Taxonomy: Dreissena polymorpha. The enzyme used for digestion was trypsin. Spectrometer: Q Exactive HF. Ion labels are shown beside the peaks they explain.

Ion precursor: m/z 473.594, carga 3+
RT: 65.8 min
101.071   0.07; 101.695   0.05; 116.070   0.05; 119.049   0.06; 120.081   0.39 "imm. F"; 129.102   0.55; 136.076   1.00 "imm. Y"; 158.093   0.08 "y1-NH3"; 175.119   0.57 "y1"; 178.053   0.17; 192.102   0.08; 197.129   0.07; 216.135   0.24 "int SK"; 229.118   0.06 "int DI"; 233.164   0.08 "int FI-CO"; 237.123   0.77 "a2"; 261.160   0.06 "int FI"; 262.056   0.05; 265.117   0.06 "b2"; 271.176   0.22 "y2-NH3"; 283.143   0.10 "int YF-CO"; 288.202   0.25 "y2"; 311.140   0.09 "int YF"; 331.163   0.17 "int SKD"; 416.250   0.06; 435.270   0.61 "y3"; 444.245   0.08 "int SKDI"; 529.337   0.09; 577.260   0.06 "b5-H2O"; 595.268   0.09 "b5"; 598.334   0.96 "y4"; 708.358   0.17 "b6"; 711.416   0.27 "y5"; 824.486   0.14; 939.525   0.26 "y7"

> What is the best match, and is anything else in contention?
TYSKDILYFIR
Certainty: 0.99
Alternative assignments: none found

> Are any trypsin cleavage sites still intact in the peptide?
The number of missed sites is 1: after K4.